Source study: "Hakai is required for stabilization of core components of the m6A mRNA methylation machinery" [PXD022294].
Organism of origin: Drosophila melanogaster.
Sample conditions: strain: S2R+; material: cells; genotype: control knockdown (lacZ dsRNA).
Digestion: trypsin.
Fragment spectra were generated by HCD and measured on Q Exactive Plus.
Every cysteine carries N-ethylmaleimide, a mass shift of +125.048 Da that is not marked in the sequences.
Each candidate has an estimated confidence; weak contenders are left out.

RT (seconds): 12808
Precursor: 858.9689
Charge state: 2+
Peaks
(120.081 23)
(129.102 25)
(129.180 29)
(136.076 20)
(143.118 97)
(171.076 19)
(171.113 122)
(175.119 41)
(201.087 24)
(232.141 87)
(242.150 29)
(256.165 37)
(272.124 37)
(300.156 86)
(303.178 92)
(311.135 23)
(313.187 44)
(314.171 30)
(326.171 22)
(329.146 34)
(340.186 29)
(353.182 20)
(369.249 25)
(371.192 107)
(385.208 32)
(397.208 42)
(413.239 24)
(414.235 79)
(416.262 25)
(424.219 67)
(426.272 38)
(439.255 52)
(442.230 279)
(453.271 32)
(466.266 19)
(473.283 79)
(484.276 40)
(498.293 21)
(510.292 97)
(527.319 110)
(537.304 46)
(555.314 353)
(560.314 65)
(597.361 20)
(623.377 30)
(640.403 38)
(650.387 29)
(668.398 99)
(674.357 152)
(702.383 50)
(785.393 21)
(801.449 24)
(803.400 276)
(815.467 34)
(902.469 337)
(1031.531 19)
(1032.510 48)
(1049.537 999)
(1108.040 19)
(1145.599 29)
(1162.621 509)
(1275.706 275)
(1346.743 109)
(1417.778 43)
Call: GLEAALIFVENSGLAGR (99%)
Elemental formula: C76H125N21O24
Monoisotopic mass: 1715.9206 Da
Error: +1.5 ppm
Intensity explained: 87%
Bond coverage: 15 of 16
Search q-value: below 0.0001
Order taken from the database: G1-L2
Fragment ions:
1049.537 y10+
1162.621 y11+
555.314 b6+
902.469 y9+
442.230 b5+
803.400 y8+
1275.706 y12+
674.357 y7+
171.113 b2+
527.319 a6+
1346.743 y13+
371.192 b4+
668.398 b7+
143.118 a2+
303.178 y3+
232.141 y2+
300.156 b3+
473.283 y5+
414.235 a5+
424.219 b5-H2O+
560.314 y6+
1032.510 y10-NH3+
537.304 b6-H2O+
1417.778 y14+
175.119 y1+
640.403 a7+
256.165 internal-AAL
272.124 internal-EAA
815.467 b8+
385.208 internal-LEAA
314.171 internal-LEA
242.150 internal-GLA
650.387 b7-H2O+
1145.599 y11-NH3+
369.249 internal-AALI
416.262 y4+
201.087 internal-EA
120.081 imm F
785.393 y8-H2O+
353.182 b4-H2O+
1031.531 y10-H2O+